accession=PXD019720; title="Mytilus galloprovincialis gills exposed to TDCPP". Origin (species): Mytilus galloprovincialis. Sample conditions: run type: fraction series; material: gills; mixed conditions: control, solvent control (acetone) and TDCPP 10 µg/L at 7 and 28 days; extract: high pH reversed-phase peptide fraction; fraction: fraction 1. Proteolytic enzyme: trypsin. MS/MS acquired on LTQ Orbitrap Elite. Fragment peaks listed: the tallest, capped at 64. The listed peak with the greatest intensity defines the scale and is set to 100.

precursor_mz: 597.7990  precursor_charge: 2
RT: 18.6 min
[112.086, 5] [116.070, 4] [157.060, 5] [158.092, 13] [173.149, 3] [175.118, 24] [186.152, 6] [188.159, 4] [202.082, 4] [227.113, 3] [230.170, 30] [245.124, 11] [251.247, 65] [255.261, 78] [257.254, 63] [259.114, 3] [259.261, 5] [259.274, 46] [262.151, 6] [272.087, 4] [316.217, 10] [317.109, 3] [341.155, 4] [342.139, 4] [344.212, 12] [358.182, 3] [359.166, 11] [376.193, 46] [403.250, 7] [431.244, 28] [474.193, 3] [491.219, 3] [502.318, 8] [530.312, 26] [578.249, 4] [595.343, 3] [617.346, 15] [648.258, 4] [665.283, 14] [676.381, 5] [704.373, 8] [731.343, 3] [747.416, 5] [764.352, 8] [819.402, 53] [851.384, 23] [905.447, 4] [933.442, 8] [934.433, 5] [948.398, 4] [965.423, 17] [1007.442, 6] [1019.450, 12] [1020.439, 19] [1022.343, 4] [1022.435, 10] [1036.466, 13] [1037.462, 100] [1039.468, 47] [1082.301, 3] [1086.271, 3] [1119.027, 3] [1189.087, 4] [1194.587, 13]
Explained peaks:
112.086: Imm-R-17
158.092: y_1-17
175.118: y_1
230.170: intact tag
245.124: y_2-17
262.151: y_2
316.217: a_1
317.109: SDN internal
344.212: b_1
358.182: y_3-18
359.166: y_3-17
376.193: y_3
403.250: a_2
431.244: b_2
474.193: y_4-17
491.219: y_4
502.318: a_3
530.312: b_3
578.249: y_5
617.346: b_4
648.258: y_6-17
665.283: y_6
676.381: a_5
704.373: b_5
764.352: y_7
819.402: b_6
851.384: y_8
905.447: a_7
933.442: b_7
1194.587: p
Top candidate: (tmt)-NSVSSDNSR [99%]
PTMs: a TMT 6/10/11-plex tag on the N-terminus
Formula: C43[13C]4H80N15[15N]O20
Precursor mass error: -0.4 ppm
Share of listed intensity explained: 42%
Bonds covered: 8 of 8
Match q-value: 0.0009
Protein match: Uncharacterized protein (AM593_03328, A0A3L5TSG4)
Protein positions: 77-85
Observed mass: 1193.583 Da